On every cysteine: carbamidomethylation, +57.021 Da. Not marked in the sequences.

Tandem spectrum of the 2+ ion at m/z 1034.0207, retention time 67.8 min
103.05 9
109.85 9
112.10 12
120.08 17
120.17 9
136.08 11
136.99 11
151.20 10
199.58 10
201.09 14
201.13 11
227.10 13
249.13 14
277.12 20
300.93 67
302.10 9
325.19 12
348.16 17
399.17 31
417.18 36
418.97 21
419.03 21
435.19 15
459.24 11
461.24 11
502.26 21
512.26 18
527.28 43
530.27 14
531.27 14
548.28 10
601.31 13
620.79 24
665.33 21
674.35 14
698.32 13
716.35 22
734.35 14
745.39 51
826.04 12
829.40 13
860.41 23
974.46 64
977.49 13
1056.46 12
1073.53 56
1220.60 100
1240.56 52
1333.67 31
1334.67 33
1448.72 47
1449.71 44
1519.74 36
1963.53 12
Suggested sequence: EFASLADIFVNDAFGAAH(ox)R
Conf.: fair
Labelled peaks: 120.08 is Imm-F; 201.13 is internal SL; 249.13 is a2; 277.12 is b2; 348.16 is b3; 417.18 is b4-H2O; 435.19 is b4; 527.28 is y5; 530.27 is b5-H2O; 548.28 is b5; 601.31 is b6-H2O; 674.35 is y6; 716.35 is y13-NH3^2+; 734.35 is b7; 745.39 is y7; 829.40 is b8-H2O; 860.41 is y8; 974.46 is y9; 1073.53 is y10; 1220.60 is y11; 1333.67 is y12; 1334.67 is y12 isotope; 1448.72 is y13; 1519.74 is y14

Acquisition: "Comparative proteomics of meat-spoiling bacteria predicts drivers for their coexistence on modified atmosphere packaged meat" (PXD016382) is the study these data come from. Experimental condition: material: bacterial cells; medium: meat simulation medium; time: exponential growth phase. Proteolysis was carried out with trypsin. Tandem mass spectra were obtained on Q Exactive HF-X by means of HCD fragmentation.